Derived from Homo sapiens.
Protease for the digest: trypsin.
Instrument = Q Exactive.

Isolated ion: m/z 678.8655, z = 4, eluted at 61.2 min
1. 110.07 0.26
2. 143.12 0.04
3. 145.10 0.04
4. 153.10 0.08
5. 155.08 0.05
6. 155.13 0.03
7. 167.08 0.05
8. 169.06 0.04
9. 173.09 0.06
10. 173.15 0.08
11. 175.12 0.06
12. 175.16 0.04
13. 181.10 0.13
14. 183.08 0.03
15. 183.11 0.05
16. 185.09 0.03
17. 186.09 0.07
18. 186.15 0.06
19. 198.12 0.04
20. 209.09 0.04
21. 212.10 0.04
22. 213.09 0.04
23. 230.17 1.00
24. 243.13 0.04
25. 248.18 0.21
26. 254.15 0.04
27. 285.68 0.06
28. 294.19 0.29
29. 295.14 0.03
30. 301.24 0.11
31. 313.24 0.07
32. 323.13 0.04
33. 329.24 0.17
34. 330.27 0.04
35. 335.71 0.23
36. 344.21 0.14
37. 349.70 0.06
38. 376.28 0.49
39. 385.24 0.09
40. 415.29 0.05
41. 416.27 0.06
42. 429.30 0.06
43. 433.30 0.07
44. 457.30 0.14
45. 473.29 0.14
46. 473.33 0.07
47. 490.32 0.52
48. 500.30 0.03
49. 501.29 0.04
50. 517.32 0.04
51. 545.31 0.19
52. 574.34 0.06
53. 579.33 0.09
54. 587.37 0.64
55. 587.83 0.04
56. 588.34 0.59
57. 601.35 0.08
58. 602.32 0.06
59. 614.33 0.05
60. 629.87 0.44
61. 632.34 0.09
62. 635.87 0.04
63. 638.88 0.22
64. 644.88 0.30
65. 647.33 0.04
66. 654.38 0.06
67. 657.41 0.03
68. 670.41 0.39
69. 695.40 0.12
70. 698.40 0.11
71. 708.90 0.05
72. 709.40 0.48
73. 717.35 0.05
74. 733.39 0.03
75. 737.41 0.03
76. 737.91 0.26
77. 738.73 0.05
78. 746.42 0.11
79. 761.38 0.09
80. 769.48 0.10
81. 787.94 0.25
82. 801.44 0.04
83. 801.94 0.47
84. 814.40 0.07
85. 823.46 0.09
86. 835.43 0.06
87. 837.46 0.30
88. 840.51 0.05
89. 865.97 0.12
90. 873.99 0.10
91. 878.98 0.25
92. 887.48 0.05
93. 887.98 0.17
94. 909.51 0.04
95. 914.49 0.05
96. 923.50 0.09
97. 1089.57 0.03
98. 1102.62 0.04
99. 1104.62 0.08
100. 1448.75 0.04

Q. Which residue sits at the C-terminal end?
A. Lysine, i.e. K.

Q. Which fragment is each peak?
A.
376.28 → y1
490.32 → y2
587.37 → y3
294.19 → y3 2+
329.24 → b1
416.27 → b2
545.31 → b3
632.34 → b4
761.38 → b5
588.34 → b7 2+
644.88 → b8 2+
709.40 → b9 2+
737.91 → b10 2+
801.94 → b11 2+
837.46 → b12 2+
887.98 → b13 2+
923.50 → b14 2+
473.29 → y2-NH3
285.68 → y3-NH3 2+
670.41 → y4-H3PO4
335.71 → y4-H3PO4 2+
769.48 → y5-H3PO4
385.24 → y5-H3PO4 2+
840.51 → y6-H3PO4
614.33 → b4-H2O
579.33 → b7-H2O 2+
635.87 → b8-H2O 2+
878.98 → b13-H2O 2+
914.49 → b14-H2O 2+
301.24 → a1
517.32 → a3
733.39 → a5
654.38 → precursor-H3PO4 4+
145.10 → int(AT-CO)
155.08 → int(AT-H2O)
173.09 → int(AT)
186.09 → int(GQ)
212.10 → int(PN)
243.13 → int(LE)
415.29 → int(GK(+229.16))
657.41 → int(EGK(+229.16)L)
230.17 → whole tag

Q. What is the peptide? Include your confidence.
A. (+229.16)-VSESEGK(+229.16)LEGQATAVT(+79.97)PNK(+229.16)
Confidence: firm, 99%